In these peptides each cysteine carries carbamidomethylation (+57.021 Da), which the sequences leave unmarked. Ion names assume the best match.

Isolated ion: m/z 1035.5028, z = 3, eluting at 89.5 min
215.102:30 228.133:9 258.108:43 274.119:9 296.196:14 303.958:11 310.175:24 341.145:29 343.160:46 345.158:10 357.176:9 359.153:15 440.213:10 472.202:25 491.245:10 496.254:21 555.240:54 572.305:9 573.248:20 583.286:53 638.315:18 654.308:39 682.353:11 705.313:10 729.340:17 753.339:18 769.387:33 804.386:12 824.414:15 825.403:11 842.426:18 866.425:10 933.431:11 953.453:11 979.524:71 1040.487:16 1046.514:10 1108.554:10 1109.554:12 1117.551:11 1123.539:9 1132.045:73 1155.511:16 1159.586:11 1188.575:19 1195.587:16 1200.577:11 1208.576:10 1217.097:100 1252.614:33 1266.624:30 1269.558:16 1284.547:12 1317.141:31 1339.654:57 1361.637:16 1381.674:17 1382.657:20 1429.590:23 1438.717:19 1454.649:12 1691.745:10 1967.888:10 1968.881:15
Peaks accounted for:
310.175 → y2 +YK
496.254 → y3 +W
583.286 → y4 +S
682.353 → y5 +V
769.387 → y6 +S
979.524 → y8 +PI
1108.554 → y9 +E
1195.587 → y10 +S
1252.614 → y11 +G
1339.654 → y12 +S
1438.717 → y13 +V
1967.888 → y17
1132.045 → y20 2+ +PVV
1188.575 → y21 2+ +L
1217.097 → y22 2+ +G
1266.624 → y23 2+ +V
1317.141 → y24 2+ +T
1381.674 → y25 2+ +E
215.102 → b2 +DV
343.160 → b3 +Q
472.202 → b4 +E
573.248 → b5 +T
729.340 → b7 +VG
842.426 → b8 +L
1123.539 → y20-NH3 2+
1208.576 → y22-NH3 2+
555.240 → b5-H2O
654.308 → b6-H2O
824.414 → b8-H2O
825.403 → b8-NH3
228.133 → int VQ
258.108 → int QE
274.119 → int SW
296.196 → int PVV
341.145 → int QET-H2O
357.176 → int VQE
359.153 → int QET
1109.554 → y9 13C
1968.881 → y17 13C
Candidate peptides: {"DVQETVGLPVVFECAVSGSEPISVSWYK, carrying a sodium ion in place of a proton (+21.982 Da) at an undetermined site": "90%"}
Protein match: Titin (Ttn, A2ASS6)
Protein's organism: Mus musculus
Measured neutral mass: 3103.487 Da

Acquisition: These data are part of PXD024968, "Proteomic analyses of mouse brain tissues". The sample comes from Mus musculus. Digestion of the proteins employed trypsin. Which instrument and fragmentation? Q Exactive HF and HCD.